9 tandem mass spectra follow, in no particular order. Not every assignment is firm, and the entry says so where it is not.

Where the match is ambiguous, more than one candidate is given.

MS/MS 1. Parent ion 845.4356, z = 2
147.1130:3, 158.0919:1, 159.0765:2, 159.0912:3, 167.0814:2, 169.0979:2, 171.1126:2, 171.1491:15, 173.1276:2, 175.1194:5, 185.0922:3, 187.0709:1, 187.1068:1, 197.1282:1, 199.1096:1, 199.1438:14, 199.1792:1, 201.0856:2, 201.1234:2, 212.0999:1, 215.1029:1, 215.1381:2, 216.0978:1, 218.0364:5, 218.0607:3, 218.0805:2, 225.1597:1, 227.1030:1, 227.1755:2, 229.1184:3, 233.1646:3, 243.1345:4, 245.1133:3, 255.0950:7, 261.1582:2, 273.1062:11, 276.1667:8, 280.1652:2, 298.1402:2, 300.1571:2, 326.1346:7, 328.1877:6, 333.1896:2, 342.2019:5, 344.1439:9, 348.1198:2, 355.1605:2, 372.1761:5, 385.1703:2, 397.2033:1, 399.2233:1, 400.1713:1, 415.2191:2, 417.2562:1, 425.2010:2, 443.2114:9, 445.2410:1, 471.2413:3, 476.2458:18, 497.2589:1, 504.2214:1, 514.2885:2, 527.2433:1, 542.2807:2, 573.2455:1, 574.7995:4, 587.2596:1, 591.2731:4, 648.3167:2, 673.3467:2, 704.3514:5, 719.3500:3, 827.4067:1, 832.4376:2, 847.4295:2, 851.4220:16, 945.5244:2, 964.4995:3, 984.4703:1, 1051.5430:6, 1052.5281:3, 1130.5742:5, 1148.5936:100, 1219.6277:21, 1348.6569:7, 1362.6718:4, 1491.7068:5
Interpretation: VVE[Methyl]EAPSIFLDAETR (confidence 55%); or VVEE[Methyl]APSIFLDAETR (confidence 35%)
These differ only in where the modification sits.
Assigned peaks, taking the likeliest candidate:
158.0919 y1-17
159.0765 int. DA-28
167.0814 int. PS-18
169.0979 int. AP
171.1491 a2
173.1276 int. SI-28
175.1194 y1
185.0922 int. PS
187.0709 int. DA
199.1438 b2
201.0856 int. EA
201.1234 int. SI
215.1381 int. VE[Methyl]-28
229.1184 int. LD
233.1646 int. IF-28
243.1345 int. VE[Methyl]
245.1133 int. E[Methyl]E-28
255.0950 int. E[Methyl]E-18
261.1582 int. IF
273.1062 int. E[Methyl]E
276.1667 y2
298.1402 int. EAP
300.1571 int. LDA
326.1346 int. E[Methyl]EA-18
342.2019 b3
344.1439 int. E[Methyl]EA
372.1761 int. VE[Methyl]E
385.1703 int. EAPS
443.2114 int. VE[Methyl]EA
445.2410 int. PSIF
471.2413 b4
476.2458 y4
514.2885 a5
542.2807 b5
574.7995 y10(2+)
591.2731 y5
704.3514 y6
851.4220 y7
964.4995 y8
1051.5430 y9
1130.5742 y10-18
1148.5936 y10
1219.6277 y11
1348.6569 y12

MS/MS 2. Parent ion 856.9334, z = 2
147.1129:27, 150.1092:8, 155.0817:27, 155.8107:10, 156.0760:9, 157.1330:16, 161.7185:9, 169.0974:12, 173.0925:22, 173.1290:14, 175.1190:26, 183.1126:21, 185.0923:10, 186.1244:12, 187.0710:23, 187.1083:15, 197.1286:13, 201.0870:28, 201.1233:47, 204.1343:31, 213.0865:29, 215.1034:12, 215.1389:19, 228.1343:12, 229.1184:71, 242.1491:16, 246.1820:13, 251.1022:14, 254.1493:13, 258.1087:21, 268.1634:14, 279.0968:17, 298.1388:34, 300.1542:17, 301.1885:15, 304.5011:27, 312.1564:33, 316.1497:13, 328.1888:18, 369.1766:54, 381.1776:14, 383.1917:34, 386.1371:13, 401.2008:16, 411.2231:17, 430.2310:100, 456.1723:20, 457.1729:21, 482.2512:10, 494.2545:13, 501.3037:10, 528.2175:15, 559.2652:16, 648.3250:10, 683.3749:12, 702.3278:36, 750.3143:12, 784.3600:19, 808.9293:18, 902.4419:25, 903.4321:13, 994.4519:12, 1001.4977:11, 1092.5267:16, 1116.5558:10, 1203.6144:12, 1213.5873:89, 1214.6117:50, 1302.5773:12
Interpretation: IDVTAPDVSIE[Methyl]EPEGK (confidence 85%); or IDVTAPDVSIEE[Methyl]PEGK (confidence 5%)
These differ only in where the modification sits.
Assigned peaks, taking the likeliest candidate:
147.1129 y1
186.1244 y2-18
187.1083 y2-17
201.1233 a2
204.1343 y2
229.1184 b2
312.1564 int. PDV
316.1497 y3-17
328.1888 b3
383.1917 int. APDV
411.2231 b4-18
430.2310 y4
559.2652 y5
702.3278 y6
902.4419 y8
1001.4977 y9
1116.5558 y10
1213.5873 y11

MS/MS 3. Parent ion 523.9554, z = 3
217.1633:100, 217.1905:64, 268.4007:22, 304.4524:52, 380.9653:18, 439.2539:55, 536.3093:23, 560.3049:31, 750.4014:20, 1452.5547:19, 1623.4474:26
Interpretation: PILDPVDFLGLQDK (confidence 90%)
Assigned peaks:
439.2539 b4
536.3093 b5
560.3049 y5
750.4014 b7

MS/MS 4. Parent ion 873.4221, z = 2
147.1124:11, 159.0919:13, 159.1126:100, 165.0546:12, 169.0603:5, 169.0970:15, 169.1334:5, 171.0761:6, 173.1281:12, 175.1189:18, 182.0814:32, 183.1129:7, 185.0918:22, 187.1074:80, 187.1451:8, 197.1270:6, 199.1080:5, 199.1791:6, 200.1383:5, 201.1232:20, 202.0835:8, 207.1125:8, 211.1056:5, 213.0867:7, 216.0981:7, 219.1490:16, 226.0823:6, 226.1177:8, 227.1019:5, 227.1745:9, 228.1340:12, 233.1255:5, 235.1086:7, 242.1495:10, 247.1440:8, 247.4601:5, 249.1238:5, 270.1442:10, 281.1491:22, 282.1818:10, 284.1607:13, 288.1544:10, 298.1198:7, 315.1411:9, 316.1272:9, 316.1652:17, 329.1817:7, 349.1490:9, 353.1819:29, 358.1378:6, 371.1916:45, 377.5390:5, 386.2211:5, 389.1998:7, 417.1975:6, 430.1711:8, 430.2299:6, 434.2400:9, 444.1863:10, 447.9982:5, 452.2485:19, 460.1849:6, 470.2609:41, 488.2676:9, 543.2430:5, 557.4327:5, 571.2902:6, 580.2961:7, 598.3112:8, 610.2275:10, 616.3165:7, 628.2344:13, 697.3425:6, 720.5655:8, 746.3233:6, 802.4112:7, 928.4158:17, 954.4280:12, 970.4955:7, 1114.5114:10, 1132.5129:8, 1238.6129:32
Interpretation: SVTTVQWENSFVSVY (confidence 99%)
Assigned peaks:
159.0919 immonium W
159.1126 a2
169.0970 b2-18
173.1281 int. VT-28
182.0814 y1
183.1129 int. VT-18
187.1074 b2
200.1383 int. VQ-28
201.1232 int. VT
202.0835 int. NS
207.1125 int. SF-28
219.1490 int. FV-28
228.1340 int. VQ
235.1086 int. SF
247.1440 int. FV
270.1442 b3-18
281.1491 y2
288.1544 b3
298.1198 int. WE-18
316.1272 int. WE
329.1817 int. TVQ
349.1490 int. NSF
371.1916 b4-18
389.1998 b4
430.1711 int. WEN
430.2299 int. TTVQ
444.1863 int. QWE
470.2609 b5-18
488.2676 b5
598.3112 b6-18
802.4112 b7
1114.5114 b10-18
1132.5129 b10

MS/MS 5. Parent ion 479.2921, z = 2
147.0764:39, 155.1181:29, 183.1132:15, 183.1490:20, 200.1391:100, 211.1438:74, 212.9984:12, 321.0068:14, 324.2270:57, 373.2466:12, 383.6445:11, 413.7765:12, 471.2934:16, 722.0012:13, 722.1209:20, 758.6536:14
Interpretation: no peptide assigned

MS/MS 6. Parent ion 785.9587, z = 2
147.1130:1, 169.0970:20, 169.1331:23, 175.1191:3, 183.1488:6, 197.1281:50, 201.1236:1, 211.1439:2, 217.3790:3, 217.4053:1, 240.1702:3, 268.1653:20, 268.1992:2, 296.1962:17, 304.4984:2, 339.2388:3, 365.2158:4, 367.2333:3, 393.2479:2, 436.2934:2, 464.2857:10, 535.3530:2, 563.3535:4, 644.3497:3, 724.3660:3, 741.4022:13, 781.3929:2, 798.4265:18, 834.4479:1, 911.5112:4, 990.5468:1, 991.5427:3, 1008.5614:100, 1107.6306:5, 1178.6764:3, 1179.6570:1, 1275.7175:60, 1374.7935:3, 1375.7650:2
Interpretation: PVVPAVPIGPPPAGFR (confidence 99%)
Assigned peaks:
169.0970 int. PA
169.1331 a2
175.1191 y1
183.1488 int. PI-28
197.1281 b2
211.1439 int. PI
268.1653 int. VPA
268.1992 a3
296.1962 b3
365.2158 int. PAVP
367.2333 int. VVPA
393.2479 b4
436.2934 a5
464.2857 b5
563.3535 b6
644.3497 y6
741.4022 y7
781.3929 y8-17
798.4265 y8
911.5112 y9
991.5427 y10-17
1008.5614 y10
1107.6306 y11
1178.6764 y12
1275.7175 y13
1374.7935 y14

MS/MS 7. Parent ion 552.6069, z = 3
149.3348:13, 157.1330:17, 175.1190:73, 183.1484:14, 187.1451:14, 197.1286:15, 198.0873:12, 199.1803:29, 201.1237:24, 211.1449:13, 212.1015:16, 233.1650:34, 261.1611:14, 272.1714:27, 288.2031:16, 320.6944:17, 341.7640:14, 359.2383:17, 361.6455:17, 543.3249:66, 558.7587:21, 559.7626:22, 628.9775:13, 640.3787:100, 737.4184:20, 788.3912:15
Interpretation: YPEQEGQSPPSLAPR (confidence 80%)
Assigned peaks:
175.1190 y1
201.1237 int. SL
272.1714 y2
320.6944 y6(2+)
543.3249 y5
640.3787 y6

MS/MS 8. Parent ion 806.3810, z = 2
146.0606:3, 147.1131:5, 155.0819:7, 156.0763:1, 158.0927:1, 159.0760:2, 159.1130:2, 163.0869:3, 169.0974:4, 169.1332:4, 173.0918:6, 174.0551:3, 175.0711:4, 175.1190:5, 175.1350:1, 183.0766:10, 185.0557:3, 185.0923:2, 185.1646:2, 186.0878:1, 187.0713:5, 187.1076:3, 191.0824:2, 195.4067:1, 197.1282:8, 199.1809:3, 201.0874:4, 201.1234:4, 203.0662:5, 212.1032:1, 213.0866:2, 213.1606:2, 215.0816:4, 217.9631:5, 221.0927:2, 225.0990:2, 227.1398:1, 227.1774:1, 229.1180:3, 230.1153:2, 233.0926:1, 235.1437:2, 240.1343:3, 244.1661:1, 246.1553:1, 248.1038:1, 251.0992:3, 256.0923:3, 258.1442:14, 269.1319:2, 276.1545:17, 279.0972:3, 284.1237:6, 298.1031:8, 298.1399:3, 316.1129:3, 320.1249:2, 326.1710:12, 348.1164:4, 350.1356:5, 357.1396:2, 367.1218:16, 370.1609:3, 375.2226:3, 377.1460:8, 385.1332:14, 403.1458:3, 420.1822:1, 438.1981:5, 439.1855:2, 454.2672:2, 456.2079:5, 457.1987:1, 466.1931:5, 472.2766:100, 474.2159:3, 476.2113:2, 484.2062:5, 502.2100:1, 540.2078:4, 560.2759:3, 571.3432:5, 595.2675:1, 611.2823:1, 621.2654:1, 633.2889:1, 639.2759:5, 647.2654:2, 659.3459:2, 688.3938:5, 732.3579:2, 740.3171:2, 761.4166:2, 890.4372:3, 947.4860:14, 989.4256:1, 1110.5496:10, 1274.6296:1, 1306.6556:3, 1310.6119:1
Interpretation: EADSVYGEW[Trp->Kynurenin]VPVEK (confidence 90%)
Assigned peaks:
147.1131 y1
159.0760 int. AD-28
159.1130 int. SV-28
169.0974 int. SV-18
169.1332 int. VP-28
173.0918 a2
175.0711 int. DS-28
183.0766 b2-18
185.0557 int. DS-18
187.0713 int. AD
187.1076 int. SV
197.1282 int. VP
201.0874 b2
201.1234 int. VE-28
203.0662 int. DS
221.0927 int. YG
229.1180 int. VE
258.1442 y2-18
276.1545 y2
298.1031 b3-18
316.1129 b3
320.1249 int. EW[Trp->Kynurenin]
326.1710 int. PVE
350.1356 int. YGE
375.2226 y3
377.1460 int. GEW[Trp->Kynurenin]
385.1332 b4-18
403.1458 b4
454.2672 y4-18
472.2766 y4
474.2159 a5
476.2113 int. GEW[Trp->Kynurenin]V
484.2062 b5-18
502.2100 b5
540.2078 int. YGEW[Trp->Kynurenin]
571.3432 y5
647.2654 b6-18
761.4166 y6
947.4860 y8
1110.5496 y9

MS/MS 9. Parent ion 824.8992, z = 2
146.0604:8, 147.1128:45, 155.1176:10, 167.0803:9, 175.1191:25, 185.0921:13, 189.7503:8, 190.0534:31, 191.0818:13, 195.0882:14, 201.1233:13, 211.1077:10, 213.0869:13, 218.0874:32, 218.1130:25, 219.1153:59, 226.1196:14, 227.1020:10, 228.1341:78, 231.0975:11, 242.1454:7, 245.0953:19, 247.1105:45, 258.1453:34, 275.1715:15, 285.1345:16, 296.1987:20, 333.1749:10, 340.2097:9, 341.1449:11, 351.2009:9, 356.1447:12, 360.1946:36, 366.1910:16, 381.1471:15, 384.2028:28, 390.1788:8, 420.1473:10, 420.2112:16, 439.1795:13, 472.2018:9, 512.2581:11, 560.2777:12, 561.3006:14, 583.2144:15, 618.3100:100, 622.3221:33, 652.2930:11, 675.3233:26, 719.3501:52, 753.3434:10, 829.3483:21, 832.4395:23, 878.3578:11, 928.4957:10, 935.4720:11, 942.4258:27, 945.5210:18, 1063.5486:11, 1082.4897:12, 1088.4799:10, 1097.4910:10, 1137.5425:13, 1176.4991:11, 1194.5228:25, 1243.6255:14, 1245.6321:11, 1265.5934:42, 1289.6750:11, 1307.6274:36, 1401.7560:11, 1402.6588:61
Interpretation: VFHGADSDIEW[Trp->Kynurenin]LQK (confidence 85%)
Assigned peaks:
147.1128 y1
258.1453 y2-17
275.1715 y2
366.1910 b3-18
384.2028 b3
512.2581 b5
561.3006 y4-17
829.3483 b8
942.4258 b9
1137.5425 y9
1265.5934 y11
1402.6588 y12

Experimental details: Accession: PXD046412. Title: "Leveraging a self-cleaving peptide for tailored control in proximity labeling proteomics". The specimen is from Homo sapiens. Cleaved with trypsin. Mass spectrometer: Q Exactive HF. Charge deconvolution was applied to those fragments whose charge was readable.